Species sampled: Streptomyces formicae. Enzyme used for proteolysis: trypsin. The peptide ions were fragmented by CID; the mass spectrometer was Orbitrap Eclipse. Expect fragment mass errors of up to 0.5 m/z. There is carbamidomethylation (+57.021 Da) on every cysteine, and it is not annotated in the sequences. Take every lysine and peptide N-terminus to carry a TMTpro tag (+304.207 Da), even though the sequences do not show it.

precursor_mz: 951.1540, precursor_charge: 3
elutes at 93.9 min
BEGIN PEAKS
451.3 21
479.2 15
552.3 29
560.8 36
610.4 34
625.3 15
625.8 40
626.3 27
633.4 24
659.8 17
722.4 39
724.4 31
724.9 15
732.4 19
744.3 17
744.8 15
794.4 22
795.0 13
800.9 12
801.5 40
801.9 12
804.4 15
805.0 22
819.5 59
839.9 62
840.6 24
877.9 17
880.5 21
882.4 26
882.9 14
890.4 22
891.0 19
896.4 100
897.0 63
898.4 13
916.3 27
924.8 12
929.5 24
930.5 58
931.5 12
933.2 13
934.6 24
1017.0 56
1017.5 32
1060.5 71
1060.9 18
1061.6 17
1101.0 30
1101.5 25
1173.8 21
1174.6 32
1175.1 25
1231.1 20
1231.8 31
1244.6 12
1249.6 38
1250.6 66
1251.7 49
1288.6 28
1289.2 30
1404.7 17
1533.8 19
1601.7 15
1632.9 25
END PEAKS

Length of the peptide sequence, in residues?
22 residues in total.

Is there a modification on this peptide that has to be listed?
No, none.

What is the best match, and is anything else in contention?
DLTEHGYVVECALLQSVELDTR (99%)

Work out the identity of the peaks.
b(6)^2	479.2
b(7)^2	560.8
b(8)^2	610.4
y(5)	633.4
b(9)^2	659.8
b(10)^2	724.4
y(6)	732.4
b(11)^2	804.4
y(7)	819.5
b(12)^2	839.9
b(5)-18	882.4
b(13)^2	896.4
y(8)-18 or a(6)	929.5
b(15)^2	1017.0
y(9)	1060.5
y(10)	1173.8
b(18)^2	1174.6
b(19)^2	1231.1
y(11)	1244.6
b(20)^2	1288.6
y(12)	1404.7
y(13)	1533.8
y(14)	1632.9

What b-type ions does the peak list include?
b6, b7, b8, b9, b10, b11, b12, b13, b15, b18, b19 and b20.

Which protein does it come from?
Cobalt-precorrin-6y C5-methyltransferase (KY5_1341c, A0A291Q3S9), residues 365 to 386.